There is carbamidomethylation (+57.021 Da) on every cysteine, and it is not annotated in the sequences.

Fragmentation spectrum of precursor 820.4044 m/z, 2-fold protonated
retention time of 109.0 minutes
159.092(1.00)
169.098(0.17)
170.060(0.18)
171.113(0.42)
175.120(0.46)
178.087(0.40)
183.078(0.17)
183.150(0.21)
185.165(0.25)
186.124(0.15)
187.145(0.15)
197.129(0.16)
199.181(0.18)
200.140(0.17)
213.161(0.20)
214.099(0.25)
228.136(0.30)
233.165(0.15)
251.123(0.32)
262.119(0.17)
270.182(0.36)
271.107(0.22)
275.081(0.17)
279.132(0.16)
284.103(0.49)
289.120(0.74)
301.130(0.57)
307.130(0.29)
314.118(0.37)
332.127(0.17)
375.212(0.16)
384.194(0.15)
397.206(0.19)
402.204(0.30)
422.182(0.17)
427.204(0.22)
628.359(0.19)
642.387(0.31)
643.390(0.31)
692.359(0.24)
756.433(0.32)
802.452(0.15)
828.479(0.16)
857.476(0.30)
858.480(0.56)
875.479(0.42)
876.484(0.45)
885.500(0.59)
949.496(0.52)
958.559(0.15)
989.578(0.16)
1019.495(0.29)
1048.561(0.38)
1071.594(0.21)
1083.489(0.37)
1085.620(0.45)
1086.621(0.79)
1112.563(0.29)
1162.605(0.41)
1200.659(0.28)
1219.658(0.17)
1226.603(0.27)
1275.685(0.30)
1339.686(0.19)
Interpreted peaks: 175.120 y1 +R, 692.359 y5, 949.496 y8 +GSI, 1112.563 y9 +Y, 1226.603 y10 +N, 1339.686 y11 +L, 301.130 b2 +WN, 1019.495 b9, 628.359 y5-CH4SO, 828.479 y7-CH4SO, 885.500 y8-CH4SO, 1048.561 y9-CH4SO, 1162.605 y10-CH4SO, 1275.685 y11-CH4SO, 284.103 b2-NH3, 159.092 W immonium
Peptide candidates: {"WNLNYGSIALM(+15.99)WR": "99%"}
Modifications: oxidation on M11; Chemical formula: C76H110N20O19S; Theoretical neutral mass: 1638.7977 Da; Neutral mass: 1638.794 Da; Residues whose order the peaks leave open: W1-N2, G6-I8, L10-W12

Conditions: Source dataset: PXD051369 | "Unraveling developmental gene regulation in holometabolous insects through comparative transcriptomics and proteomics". The specimen is from Bombyx mori. Sample conditions: material: whole animal; time: pupa, day 3 post-pupation; stage: pupa. Proteins were cut into peptides with trypsin. These are HCD spectra acquired on Orbitrap Exploris 480.